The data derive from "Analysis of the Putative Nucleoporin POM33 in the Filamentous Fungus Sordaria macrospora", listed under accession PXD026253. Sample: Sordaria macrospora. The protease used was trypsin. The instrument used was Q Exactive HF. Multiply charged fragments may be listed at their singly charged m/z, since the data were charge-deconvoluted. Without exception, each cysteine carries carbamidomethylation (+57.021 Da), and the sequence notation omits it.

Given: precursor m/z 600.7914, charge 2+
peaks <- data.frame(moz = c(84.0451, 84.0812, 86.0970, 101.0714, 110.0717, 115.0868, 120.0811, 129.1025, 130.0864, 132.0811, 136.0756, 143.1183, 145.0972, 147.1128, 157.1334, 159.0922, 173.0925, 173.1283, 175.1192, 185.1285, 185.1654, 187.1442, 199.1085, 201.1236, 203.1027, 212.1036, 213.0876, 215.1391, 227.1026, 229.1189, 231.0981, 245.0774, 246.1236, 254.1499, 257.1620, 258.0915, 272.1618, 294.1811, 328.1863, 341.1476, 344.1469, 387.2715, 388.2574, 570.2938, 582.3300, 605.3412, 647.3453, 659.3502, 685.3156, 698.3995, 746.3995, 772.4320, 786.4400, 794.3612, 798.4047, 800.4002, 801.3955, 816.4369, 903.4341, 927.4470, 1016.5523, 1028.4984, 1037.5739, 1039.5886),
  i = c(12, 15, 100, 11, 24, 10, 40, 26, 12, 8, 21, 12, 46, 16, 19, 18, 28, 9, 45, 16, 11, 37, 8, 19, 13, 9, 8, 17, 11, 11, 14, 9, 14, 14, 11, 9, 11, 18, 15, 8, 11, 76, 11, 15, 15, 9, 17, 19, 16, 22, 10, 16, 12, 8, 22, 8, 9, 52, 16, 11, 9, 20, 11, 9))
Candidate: TATEIDFEFK - 99%
Calculated mass: 1199.5710 Da
Error: -2.3 ppm
Intensity explained: 34%
Bonds covered: 7 of 9
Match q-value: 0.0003
Source protein: Biotin carboxylase (SMACR_09567, A0A8S8ZG96)
Protein positions: 420-429
Protein's organism: Sordaria macrospora
Neutral mass: 1199.568 Da
What each peak is:
- 84.0451: imm. E-18
- 84.0812: imm. K-17
- 86.0970: imm. L/I
- 120.0811: imm. F
- 129.1025: y(1)-18
- 130.0864: y(1)-17
- 145.0972: a(2)
- 147.1128: y(1)
- 173.0925: b(2)
- 294.1811: y(2)
- 570.2938: y(4)
- 685.3156: y(5)
- 798.4047: y(6)
- 927.4470: y(7)
- 1028.4984: y(8)